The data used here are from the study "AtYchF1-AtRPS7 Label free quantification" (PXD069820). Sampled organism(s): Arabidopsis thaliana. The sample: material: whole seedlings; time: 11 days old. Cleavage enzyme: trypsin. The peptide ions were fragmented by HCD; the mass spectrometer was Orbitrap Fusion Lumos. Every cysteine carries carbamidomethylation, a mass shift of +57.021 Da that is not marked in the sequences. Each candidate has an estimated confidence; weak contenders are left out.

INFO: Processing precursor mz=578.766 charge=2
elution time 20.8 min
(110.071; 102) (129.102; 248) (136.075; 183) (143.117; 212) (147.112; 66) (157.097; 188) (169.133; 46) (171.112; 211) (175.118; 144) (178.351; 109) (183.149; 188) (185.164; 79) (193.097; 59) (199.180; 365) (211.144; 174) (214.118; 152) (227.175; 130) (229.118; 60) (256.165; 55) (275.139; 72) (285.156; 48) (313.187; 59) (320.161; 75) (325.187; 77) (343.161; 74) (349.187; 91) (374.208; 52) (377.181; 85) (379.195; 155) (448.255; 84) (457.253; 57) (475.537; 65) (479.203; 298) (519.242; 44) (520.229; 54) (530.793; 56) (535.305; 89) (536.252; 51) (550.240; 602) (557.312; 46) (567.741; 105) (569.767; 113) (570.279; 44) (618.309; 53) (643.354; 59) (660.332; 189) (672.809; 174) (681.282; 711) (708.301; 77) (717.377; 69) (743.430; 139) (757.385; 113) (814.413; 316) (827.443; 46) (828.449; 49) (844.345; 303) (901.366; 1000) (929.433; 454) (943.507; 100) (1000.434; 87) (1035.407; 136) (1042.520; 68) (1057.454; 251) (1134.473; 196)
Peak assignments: a2 = 129.10 | immonium Y = 136.08 | b2 = 157.10 | y1 = 175.12 | int(GVG) = 214.12 | b3 = 256.17 | b4 = 313.19 | int(VGY) = 320.16 | int(GVGY) = 377.18 | y4 = 479.20 | y10-H2O++ = 520.23 | y5 = 550.24 | y6 = 681.28 | y7 = 844.35 | y8 = 901.37 | y9 = 1000.43 | y10 = 1057.45
Best match: VGVGYMAGSCR
P(correct): 99%
Alternative assignments: none
PTMs: only the fixed ones; Theoretical neutral mass: 1155.5165 Da; Backbone bonds with an ion: 8 of 10; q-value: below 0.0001; Neutral mass: 1155.517 Da; Order taken from the database: G8-C10
Further peaks fit a co-eluting peptide: ILDGPPGTTER [z=2] - b2 = 227.18 | y6 = 660.33 | y7 = 757.39 | y9 = 929.43 | y10 = 1042.52